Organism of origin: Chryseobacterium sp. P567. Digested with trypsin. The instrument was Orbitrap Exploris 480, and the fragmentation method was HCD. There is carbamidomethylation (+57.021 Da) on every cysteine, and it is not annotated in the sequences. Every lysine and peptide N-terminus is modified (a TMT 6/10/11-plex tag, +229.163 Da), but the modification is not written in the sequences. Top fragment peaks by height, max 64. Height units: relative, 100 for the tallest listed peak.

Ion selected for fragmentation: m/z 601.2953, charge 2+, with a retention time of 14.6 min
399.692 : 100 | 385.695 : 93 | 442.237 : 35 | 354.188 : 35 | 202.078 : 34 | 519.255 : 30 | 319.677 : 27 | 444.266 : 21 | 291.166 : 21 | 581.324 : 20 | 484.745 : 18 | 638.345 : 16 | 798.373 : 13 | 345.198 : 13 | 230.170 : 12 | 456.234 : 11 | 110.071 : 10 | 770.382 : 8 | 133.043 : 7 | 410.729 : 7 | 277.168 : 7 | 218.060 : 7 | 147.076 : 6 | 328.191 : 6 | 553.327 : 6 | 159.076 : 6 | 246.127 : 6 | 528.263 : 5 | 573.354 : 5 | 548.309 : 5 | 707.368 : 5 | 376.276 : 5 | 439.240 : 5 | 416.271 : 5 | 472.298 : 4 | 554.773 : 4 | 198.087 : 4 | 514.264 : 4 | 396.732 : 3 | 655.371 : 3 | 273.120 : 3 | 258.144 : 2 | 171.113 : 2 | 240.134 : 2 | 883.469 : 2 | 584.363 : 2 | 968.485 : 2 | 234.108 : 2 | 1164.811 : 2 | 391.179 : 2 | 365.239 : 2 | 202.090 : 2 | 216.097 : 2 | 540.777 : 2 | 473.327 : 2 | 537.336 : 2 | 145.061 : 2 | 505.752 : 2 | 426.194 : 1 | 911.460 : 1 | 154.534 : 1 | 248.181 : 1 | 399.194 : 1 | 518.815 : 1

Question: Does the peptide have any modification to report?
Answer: No.

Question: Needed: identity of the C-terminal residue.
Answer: Glycine (G)

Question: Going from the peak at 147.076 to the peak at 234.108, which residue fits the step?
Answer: Observed 87.032, residue mass 87.032, matched to serine (S).

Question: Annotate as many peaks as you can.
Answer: imm. H = 110.07, imm. C(cam) = 133.04, internal GS = 145.06, y(2) = 147.08, internal SA = 159.08, internal IG = 171.11, y(3)-H2O = 216.10, internal GC = 218.06, tag ion = 230.17, y(3) = 234.11, internal IGS-H2O = 240.13, internal IGS = 258.14, y(4)-H2O = 273.12, b(1) = 345.20, b(5)++ = 399.69, a(2) = 416.27, b(2) = 444.27, b(6)++ = 456.23, b(7)++ = 484.75, b(8)-H2O++ = 519.26, b(8)++ = 528.26, a(3) = 553.33, b(9)-H2O++ = 554.77, b(3) = 581.32, b(4) = 638.35, a(5) = 770.38, b(5) = 798.37, a(6) = 883.47, b(6) = 911.46, b(7) = 968.49

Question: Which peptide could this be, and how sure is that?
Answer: DVHGCIGSAG
Reliability: confident

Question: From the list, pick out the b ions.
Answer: b1, b2, b3, b4, b5, b6, b7 and b8.

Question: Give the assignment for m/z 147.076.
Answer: At m/z 147.076 the ion is y(2), which denotes the last 2 residues (AG), charge 1+.